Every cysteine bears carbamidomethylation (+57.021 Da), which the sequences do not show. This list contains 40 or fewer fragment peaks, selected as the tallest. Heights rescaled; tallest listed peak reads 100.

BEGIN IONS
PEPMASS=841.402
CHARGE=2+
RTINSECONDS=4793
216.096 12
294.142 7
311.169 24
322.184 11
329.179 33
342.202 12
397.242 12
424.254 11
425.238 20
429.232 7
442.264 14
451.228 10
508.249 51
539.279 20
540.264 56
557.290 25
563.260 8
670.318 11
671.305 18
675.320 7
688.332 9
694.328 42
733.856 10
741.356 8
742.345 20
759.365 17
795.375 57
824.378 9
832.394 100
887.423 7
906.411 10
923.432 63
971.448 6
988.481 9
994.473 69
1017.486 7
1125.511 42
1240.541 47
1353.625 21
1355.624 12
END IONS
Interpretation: QSLLDMAQTWGEFR
Match confidence: 99%
Modifications: none
Stretches of unproven order: Q1-S2, F13-R14
Marked peaks:
322.18 → y2
451.23 → y3
508.25 → y4
694.33 → y5
795.38 → y6
923.43 → y7
994.47 → y8
1125.51 → y9
563.26 → y9++
1240.54 → y10
1353.63 → y11
733.86 → y12++
216.10 → b2
329.18 → b3
442.26 → b4
557.29 → b5
688.33 → b6
759.37 → b7
887.42 → b8
988.48 → b9
906.41 → y7-NH3
311.17 → b3-H2O
424.25 → b4-H2O
425.24 → b4-NH3
539.28 → b5-H2O
540.26 → b5-NH3
670.32 → b6-H2O
671.31 → b6-NH3
741.36 → b7-H2O
742.35 → b7-NH3
971.45 → b9-NH3
832.39 → precursor-H2O++
342.20 → int. LLD
429.23 → int. SLLD

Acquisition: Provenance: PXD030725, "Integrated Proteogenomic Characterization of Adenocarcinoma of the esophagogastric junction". The sample derives from Homo sapiens. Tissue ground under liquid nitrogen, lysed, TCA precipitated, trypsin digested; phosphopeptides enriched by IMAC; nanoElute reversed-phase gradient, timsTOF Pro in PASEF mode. Experimental condition: material: esophagogastric junction tissue. The protease here was trypsin.